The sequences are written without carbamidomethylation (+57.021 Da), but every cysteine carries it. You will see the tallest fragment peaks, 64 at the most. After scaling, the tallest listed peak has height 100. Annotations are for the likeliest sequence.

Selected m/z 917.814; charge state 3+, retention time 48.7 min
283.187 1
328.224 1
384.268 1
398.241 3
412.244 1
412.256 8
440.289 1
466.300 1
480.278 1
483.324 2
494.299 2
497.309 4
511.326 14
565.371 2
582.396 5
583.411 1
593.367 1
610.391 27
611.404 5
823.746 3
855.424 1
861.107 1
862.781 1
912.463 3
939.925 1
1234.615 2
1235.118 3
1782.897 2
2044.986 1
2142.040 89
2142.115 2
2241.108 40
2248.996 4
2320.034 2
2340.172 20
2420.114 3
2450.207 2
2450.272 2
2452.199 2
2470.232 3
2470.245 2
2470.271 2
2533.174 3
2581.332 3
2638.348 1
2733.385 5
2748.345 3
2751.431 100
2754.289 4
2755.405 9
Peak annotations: y17 = 1782.90, y19 = 2044.99, y20 = 2142.04, y21 = 2241.11, y22 = 2340.17, y23(2+) = 1234.62, y24 = 2581.33, y24(3+) = 861.11, y25 = 2638.35, b4 = 412.26, b5 = 511.33, b6 = 610.39, y23-H2O = 2450.21, b5-NH3 = 494.30, b6-NH3 = 593.37, a6 = 582.40, prec = 2751.43, internal GLQV = 398.24, internal LQVV = 440.29, y23(2+) M+1 = 1235.12
Top hit: LGLQVVPFDAANSSVNKGESLYDTVK - fairly high
Modified residues: none; Elemental formula: C122H195N31O41; Theoretical neutral mass: 2750.4127 Da; Intensity explained: 81%; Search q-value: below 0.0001; Protein match: Aspartate carbamoyltransferase (pyrB, A0A3M7TGF5); Observed mass: 2750.420 Da; Order not fixed by the main ion series: F8-D9, A10-K26

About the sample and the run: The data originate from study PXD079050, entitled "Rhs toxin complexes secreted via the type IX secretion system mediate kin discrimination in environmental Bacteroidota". Sample origin: Chryseobacterium nematophagum. Sample details: material: culture supernatant (secreted proteins); time: overnight culture; extract: TCA precipitation. The protease here was trypsin. MS used: timsTOF HT.